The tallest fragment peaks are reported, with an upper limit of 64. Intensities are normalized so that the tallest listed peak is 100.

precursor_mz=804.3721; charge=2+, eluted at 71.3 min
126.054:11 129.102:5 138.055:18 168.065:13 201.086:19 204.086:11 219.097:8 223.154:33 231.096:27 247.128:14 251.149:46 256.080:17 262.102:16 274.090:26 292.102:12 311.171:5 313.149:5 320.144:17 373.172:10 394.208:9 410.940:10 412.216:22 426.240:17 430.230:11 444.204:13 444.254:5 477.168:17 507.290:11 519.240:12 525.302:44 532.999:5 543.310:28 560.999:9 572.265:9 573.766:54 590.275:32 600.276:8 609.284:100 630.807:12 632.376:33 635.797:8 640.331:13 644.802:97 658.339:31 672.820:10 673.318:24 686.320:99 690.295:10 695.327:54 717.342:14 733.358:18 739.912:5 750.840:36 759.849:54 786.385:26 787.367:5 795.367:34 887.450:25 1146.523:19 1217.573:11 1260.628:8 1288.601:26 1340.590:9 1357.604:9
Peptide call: HIQSNHGLSGDAATEA [confident, 99%]
Precursor error: -2.4 ppm; Matched intensity: 58%
Ion assignments: 201.09: y2-H2O+, 219.10: y2+, 223.15: a2+, 231.10: internal TE, 251.15: b2+, 320.14: y3+, 373.17: y4-H2O+, 444.20: y5-H2O+, 573.77: b11++, 600.28: b12-H2O++, 609.28: b12++, 635.80: b13-H2O++, 644.80: b13++, 686.32: b14-H2O++, 695.33: b14++, 717.34: b6+, 750.84: b15-H2O++, 759.85: b15++, 795.37: precursor-H2O++, 887.45: b8+, 1146.52: b11+, 1217.57: b12+, 1288.60: b13+, 1357.60: y14+

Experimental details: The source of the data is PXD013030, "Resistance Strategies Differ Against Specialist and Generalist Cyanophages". Proteins were digested with trypsin. Fragmentation was carried out by HCD, with Q Exactive as the instrument.